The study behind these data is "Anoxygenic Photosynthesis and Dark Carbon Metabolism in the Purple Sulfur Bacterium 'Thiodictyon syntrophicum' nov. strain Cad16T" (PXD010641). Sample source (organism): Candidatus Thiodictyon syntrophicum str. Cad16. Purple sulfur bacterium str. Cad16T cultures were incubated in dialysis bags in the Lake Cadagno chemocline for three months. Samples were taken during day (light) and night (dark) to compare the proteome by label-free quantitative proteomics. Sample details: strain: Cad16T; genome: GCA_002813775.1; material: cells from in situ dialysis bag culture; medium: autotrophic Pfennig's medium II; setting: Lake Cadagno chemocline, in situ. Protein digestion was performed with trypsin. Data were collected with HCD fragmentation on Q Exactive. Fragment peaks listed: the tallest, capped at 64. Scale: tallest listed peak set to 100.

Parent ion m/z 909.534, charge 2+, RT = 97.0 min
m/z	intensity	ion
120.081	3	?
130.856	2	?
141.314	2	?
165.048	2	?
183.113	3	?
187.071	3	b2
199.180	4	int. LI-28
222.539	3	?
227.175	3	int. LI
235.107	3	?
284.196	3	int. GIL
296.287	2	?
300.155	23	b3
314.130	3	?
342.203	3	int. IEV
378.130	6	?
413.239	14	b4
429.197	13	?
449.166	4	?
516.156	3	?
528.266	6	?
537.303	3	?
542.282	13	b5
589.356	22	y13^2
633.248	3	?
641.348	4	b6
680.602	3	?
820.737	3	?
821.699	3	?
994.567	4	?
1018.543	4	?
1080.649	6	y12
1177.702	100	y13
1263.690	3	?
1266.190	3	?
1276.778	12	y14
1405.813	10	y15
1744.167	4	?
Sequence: DALIEVPPAALAAGILAGR
Confidence: 90%
PTMs: none; Calculated mass: 1817.0411 Da; Intensity explained: 72%; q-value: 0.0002; Source protein: Tail sheath protein C-terminal domain-containing protein (THSYN_15340, A0A2K8U9B6); Protein positions: 487-505; Taxon: Candidatus Thiodictyon; Measured neutral mass: 1817.053 Da; Order not shown by the fragments: D1-A2, P8-R19